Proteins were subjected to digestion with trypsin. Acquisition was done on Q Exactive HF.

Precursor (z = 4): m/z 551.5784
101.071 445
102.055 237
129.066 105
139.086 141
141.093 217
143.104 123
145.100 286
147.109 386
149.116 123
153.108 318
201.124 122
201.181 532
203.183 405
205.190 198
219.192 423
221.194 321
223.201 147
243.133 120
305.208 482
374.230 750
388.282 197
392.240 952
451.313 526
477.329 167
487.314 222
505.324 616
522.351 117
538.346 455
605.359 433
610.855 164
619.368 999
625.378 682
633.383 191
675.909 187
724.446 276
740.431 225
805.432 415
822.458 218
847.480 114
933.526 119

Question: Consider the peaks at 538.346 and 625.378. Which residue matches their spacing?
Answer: They sit 87.032 apart, and that matches serine (S) (residue mass 87.032).

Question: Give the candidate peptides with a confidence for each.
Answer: [iTRAQ8plex]-SLQGDK[iTRAQ8plex]LEVSSK[iTRAQ8plex]
Probability correct: 99%

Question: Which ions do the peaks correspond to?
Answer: 101.071 [Imm-Q]; 102.055 [Imm-E]; 243.133 [LE internal]; 305.208 [cleaved tag]; 392.240 [b1+]; 451.313 [y1+]; 477.329 [a2+]; 487.314 [b2-H2O+]; 505.324 [b2+]; 538.346 [y2+]; 610.855 [b6-NH3++]; 619.368 [b6++]; 625.378 [y3+]; 633.383 [b3+]; 675.909 [b7++]; 724.446 [y4+]; 740.431 [b8++]; 805.432 [b5+]

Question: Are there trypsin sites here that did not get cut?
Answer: 1, located after K6.